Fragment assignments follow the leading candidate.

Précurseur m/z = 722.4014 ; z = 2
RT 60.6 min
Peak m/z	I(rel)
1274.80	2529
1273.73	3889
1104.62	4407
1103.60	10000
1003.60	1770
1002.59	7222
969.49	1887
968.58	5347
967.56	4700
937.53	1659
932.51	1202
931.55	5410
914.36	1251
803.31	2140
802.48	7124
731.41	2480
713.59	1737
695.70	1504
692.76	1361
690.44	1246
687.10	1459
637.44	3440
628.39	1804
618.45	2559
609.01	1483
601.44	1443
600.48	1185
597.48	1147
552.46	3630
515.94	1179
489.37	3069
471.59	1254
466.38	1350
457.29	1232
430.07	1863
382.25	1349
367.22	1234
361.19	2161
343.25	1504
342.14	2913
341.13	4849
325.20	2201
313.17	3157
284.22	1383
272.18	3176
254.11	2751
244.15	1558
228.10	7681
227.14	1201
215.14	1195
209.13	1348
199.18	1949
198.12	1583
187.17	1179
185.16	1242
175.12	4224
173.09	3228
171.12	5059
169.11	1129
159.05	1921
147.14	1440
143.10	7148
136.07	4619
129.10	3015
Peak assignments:
  175.12 y(1)
  361.19 y(2)
  489.37 y(3)
  618.45 y(4)
  731.41 y(5)
  802.48 y(6)
  931.55 y(7)
  466.38 y(7)++
  1002.59 y(8)
  1103.60 y(9)
  552.46 y(9)++
  609.01 y(10)++
  1273.73 y(11)
  637.44 y(11)++
  687.10 y(12)++
  171.12 b(2)
  228.10 b(3)
  341.13 b(4)
  937.53 b(10)-H2O
  143.10 a(2)
  713.59 precursor-H2O++
  159.05 W immonium
  803.31 y(6) isotope
  932.51 y(7) isotope
  1003.60 y(8) isotope
  1104.62 y(9) isotope
  1274.80 y(11) isotope
Sequence: AVGLTAEALEKWR
Confidence: firm
PTMs: none
Molecular formula: C65H106N18O19
Calculated monoisotopic mass: 1442.7882 Da
Mass error: +0.1 ppm
Intensity explained: 58%
Backbone bonds with an ion: 12 of 12
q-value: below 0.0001
Protein match: Integral membrane protein (MSMEI_6600, I7GG50)
Species: Mycolicibacterium smegmatis
Order taken from the database: none

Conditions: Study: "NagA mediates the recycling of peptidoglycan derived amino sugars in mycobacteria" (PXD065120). Source species: Mycolicibacterium smegmatis. Experimental condition: material: whole cells; medium: Middlebrook 7H9; time: mid-exponential phase (OD600 0.8); genotype: wild type. Enzymatic digestion was performed using trypsin. MS/MS acquired on Orbitrap Fusion. Fragment tolerance: 0.5 m/z.